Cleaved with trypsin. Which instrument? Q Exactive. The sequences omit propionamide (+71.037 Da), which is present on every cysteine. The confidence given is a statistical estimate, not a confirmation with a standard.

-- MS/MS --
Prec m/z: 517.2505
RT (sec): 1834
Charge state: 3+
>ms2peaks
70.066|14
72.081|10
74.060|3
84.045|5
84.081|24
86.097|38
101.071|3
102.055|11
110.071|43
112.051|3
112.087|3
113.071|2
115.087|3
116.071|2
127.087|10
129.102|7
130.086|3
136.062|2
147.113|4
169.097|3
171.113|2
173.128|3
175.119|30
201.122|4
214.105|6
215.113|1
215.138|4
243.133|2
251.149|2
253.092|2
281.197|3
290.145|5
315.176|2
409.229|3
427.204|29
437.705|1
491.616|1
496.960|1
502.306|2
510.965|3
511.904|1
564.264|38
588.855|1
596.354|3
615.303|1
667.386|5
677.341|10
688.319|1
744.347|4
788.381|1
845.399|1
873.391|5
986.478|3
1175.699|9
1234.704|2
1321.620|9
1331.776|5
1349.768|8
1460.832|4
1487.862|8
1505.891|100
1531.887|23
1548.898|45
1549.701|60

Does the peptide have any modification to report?
The answer is no.

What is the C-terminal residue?
R, arginine.

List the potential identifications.
LDRETEELHHDR
Confidence: 99%

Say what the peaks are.
110.071 [immonium H], 564.264 [y4], 86.097 [immonium L/I], 175.119 [y1], 427.204 [y3], 102.055 [immonium E], 677.341 [y5], 1321.620 [y10], 214.105 [y3^2], 873.391 [b7], 84.045 [immonium E-H2O], 290.145 [y2], 744.347 [b6], 201.122 [a2], 112.087 [immonium R-NH3], 74.060 [immonium T], 986.478 [b8], 788.381 [y6-H2O], 688.319 [b11^2], 615.303 [b5], 845.399 [a7]

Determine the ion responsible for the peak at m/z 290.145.
The peak at m/z 290.145 is assigned to y2, which represents the last 2 residues (DR), charge 1+.

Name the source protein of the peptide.
Endothelial differentiation-related factor 1 (EDF1, O60869), residues 61 to 72.